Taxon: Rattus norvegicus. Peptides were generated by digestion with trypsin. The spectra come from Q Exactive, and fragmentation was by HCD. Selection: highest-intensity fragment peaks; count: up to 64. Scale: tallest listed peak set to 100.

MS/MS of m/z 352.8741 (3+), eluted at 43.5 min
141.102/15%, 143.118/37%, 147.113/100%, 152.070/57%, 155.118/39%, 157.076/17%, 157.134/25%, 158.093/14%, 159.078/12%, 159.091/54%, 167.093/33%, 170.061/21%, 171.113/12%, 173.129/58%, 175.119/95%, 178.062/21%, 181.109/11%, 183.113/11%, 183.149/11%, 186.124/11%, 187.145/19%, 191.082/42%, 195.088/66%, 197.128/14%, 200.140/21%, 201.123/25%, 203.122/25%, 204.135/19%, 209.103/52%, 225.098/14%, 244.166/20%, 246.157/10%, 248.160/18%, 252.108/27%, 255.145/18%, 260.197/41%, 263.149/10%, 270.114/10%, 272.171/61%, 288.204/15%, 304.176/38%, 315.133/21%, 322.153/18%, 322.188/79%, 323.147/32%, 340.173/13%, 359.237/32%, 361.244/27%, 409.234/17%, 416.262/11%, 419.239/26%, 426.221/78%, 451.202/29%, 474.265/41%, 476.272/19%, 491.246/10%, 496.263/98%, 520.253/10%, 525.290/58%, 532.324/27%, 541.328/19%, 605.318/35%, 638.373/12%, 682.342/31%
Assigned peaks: 158.093 = y1-NH3 | 175.119 = y1 | 181.109 = a2 | 209.103 = b2 | 263.149 = y4(2+) | 304.176 = b3-H2O | 322.188 = b3 | 419.239 = b4 | 426.221 = y3 | 525.290 = y4 | 532.324 = b5 | 638.373 = y5
Best hit: HALPLVGH[+57.0215]R
How sure: 75%
Runners-up: none of these (25%)
Precursor neutral mass: 1055.600 Da